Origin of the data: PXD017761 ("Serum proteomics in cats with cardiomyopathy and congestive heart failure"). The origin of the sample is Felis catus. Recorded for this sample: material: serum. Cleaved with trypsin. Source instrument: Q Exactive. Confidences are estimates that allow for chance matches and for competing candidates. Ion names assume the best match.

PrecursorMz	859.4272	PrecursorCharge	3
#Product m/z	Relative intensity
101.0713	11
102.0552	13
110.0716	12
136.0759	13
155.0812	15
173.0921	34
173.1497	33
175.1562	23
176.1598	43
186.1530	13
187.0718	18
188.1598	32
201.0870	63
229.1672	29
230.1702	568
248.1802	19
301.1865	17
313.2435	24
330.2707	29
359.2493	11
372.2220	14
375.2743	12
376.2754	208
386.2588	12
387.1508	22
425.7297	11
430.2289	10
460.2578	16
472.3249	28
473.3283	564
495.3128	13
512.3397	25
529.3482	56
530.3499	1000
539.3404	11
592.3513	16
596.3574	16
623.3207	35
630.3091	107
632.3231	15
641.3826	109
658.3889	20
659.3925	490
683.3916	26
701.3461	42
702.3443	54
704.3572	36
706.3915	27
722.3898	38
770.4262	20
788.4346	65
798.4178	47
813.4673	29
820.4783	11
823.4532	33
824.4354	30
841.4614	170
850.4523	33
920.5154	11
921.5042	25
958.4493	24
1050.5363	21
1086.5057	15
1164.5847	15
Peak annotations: [(376.2754, "y1 +K[TMT6plex]"), (539.3404, "y2 +Y"), (596.3574, "y3 +G"), (683.3916, "y4 +S"), (798.4178, "y5 +D"), (958.4493, "y6 +C[Carbamidomethyl]"), (1086.5057, "y7 +Q"), (460.2578, "b2 +[TMT6plex]-TE"), (623.3207, "b3 +Y"), (722.3898, "b4 +V"), (850.4523, "b5 +Q"), (921.5042, "b6 +A"), (1050.5363, "b7 +E"), (1164.5847, "b8 +N"), (359.2493, "y1-NH3"), (101.0713, "imm(Q)"), (102.0552, "imm(E)"), (136.0759, "imm(Y)"), (230.1702, "tag ion")]
Interpretation: [TMT6plex]-TEYVQAENVNIQC[Carbamidomethyl]DSGYK[TMT6plex] - 0.90
Modified residues: a TMT 6/10/11-plex tag on the N-terminus, carbamidomethylation on C13 and a TMT 6/10/11-plex tag on K18
Chemical formula: C105[13C]8H176N26[15N]2O38S
Mass error: -1.3 ppm
Protein match: Sushi domain-containing protein (A0ABI7W889)
Location: 104-121
Neutral mass: 2575.260 Da
Residues whose order the peaks leave open: T1-E2, V9-I11